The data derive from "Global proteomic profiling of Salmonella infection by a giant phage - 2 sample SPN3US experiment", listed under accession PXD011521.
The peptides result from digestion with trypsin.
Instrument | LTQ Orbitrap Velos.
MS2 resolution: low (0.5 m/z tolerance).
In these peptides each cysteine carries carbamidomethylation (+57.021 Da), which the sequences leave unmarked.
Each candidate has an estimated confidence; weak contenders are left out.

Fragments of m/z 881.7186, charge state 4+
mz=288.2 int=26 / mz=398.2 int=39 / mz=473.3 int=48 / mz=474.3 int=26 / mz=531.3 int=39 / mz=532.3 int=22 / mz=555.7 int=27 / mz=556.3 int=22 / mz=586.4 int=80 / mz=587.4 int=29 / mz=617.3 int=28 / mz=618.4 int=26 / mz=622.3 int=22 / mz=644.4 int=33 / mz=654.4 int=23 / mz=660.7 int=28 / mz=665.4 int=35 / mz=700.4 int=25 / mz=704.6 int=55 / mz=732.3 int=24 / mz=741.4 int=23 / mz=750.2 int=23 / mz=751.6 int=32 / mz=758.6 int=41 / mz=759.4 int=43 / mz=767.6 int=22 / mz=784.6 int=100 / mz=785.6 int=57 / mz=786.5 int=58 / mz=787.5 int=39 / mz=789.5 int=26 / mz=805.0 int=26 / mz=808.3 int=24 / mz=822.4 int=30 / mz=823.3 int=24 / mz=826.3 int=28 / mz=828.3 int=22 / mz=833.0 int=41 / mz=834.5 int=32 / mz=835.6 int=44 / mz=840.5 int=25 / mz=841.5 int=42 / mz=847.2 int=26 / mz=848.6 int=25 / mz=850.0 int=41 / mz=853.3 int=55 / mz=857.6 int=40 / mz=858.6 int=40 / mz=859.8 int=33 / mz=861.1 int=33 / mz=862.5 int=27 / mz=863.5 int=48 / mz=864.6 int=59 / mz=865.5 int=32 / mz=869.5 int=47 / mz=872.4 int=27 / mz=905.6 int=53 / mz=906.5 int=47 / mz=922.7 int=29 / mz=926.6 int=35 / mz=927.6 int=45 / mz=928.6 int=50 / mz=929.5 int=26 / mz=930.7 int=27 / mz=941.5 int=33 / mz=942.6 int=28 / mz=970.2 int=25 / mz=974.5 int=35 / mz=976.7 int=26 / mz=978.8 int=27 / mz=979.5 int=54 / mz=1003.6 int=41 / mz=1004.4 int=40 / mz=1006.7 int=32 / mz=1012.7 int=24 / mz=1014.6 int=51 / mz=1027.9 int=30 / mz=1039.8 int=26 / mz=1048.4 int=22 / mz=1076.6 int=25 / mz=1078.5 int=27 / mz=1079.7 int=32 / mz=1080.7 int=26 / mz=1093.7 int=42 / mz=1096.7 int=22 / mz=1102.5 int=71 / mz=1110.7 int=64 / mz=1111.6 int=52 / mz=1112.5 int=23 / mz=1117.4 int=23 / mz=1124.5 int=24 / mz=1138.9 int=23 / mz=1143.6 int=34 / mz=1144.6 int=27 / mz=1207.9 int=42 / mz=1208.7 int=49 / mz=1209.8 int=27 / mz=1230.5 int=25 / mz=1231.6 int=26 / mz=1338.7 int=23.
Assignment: LNVAPGLLNDAFISAM(+15.99)AEICSPLPGAVSLLNAIR
Probability: 90%
Molecular formula: C156H259N41O47S2; Error: -3.6 ppm; Explained intensity: 22%
Fragment matches: y_2 = 288.2 | y_4 = 473.3 | y_5 = 586.4 | y_7 = 786.5 | y_11 = 1110.7 | y_17^2 = 905.6 | y_18^2 = 941.5 | y_19^2 = 1014.6 | b_4 = 398.2 | b_7 = 665.4 | b_11 = 1078.5 | b_13 = 1338.7 | b_18^2 = 922.7 | b_21^2 = 1102.5 | b_23^2 = 1207.9 | b_19-H2O^2 = 970.2 | y_5+i = 587.4 | y_11+i = 1111.6